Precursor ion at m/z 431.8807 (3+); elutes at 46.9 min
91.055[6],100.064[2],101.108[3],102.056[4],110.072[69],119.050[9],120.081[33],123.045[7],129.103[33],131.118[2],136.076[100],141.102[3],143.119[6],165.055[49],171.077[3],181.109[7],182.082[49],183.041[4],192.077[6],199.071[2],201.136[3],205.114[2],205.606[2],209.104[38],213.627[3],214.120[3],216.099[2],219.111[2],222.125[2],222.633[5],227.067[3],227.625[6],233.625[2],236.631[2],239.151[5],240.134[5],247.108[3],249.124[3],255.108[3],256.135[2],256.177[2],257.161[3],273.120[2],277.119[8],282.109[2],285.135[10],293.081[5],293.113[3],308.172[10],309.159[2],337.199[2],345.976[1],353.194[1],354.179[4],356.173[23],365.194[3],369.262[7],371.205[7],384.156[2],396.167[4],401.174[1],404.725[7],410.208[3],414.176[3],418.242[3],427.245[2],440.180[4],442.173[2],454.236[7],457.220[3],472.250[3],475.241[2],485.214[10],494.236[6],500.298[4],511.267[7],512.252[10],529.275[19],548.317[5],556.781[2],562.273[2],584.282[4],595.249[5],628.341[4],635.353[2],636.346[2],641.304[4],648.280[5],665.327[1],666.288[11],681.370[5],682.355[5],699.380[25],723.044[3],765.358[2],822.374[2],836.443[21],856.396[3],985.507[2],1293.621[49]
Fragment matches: {"182.08": "y1 +Y", "595.25": "y4 +HFE", "666.29": "y5 +A", "765.36": "y6 +V", "822.37": "y7 +G", "257.16": "b2 +KQ", "371.21": "b3 +N", "472.25": "b4 +T", "236.63": "b4(2+)", "529.28": "b5 +G", "628.34": "b6 +V", "699.38": "b7 +A", "836.44": "b8 +H", "556.78": "b10(2+) +FE", "293.11": "y2-H2O", "440.18": "y3-H2O", "648.28": "y5-H2O", "239.15": "b2-H2O", "240.13": "b2-NH3", "353.19": "b3-H2O", "354.18": "b3-NH3", "454.24": "b4-H2O", "227.63": "b4-H2O(2+)", "511.27": "b5-H2O", "512.25": "b5-NH3", "256.14": "b5-H2O(2+)", "681.37": "b7-H2O", "682.36": "b7-NH3", "410.21": "b8-NH3(2+)", "101.11": "a1", "1293.62": "p", "181.11": "internal AH-CO", "209.10": "internal AH", "216.10": "internal NT", "249.12": "internal FE-CO", "255.11": "internal NTG-H2O", "273.12": "internal NTG", "277.12": "internal FE", "285.14": "internal HF", "308.17": "internal VAH", "356.17": "internal AHF", "365.19": "internal GVAH", "396.17": "internal HFE-H2O", "414.18": "internal HFE", "485.21": "internal AHFE", "102.06": "immonium E", "110.07": "immonium H", "120.08": "immonium F", "136.08": "immonium Y"}
Assignment: KQNTGVAHFEY [0.99]
Mods: none
Molecular formula: C58H84N16O18
Matched intensity: 72%
Cleavages seen: 8 of 10
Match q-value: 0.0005
Protein match: Protein jagged-1 (JAG1, P78504)
Species: Homo sapiens
Observed mass: 1292.620 Da

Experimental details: The sample analysed here came from Homo sapiens. Sample details: extract: MHC class I immunoprecipitated peptides. The analysis was done without digesting the sample with a protease. Instrument | orbitrap.